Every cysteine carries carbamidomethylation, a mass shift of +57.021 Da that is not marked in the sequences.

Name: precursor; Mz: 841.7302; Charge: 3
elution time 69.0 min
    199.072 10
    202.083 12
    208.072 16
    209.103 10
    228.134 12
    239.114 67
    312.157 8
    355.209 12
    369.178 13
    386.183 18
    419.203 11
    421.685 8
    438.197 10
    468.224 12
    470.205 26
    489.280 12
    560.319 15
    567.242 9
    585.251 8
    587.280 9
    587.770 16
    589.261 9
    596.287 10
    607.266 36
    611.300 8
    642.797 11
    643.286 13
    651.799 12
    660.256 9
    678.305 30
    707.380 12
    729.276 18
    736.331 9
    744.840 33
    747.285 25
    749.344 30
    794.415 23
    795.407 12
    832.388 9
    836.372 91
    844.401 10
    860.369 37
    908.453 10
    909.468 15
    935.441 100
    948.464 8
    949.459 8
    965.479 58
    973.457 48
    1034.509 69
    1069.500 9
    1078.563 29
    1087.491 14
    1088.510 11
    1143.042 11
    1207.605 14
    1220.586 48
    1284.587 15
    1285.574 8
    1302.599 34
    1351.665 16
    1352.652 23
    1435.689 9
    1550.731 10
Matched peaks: y8 (935.441), y7 (836.372), y9 (1034.509), y10 (1220.586), y4 (607.266), y6 (749.344), y5 (678.305), y3 (470.205), b12-H2O(2+) (643.286), int(GGS) (202.083), y8(2+) (468.224), b15(2+) (844.401), b13-H2O(2+) (736.331), b12-H2O (1285.574)
Sequences that fit:
#1 SHFCGGSLISEQWVVSAAHCYK	strong
Modifications: only the fixed ones
Calculated monoisotopic mass: 2522.1471 Da
Error: +8.6 ppm
Share of listed intensity explained: 37%
Bond coverage: 8 of 21
Taxon: Homo sapiens
Precursor neutral mass: 2522.169 Da
Order not shown by the fragments: S1-Q12, C20-K22

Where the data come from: Origin (species): Homo sapiens. Fragmentation technique: HCD.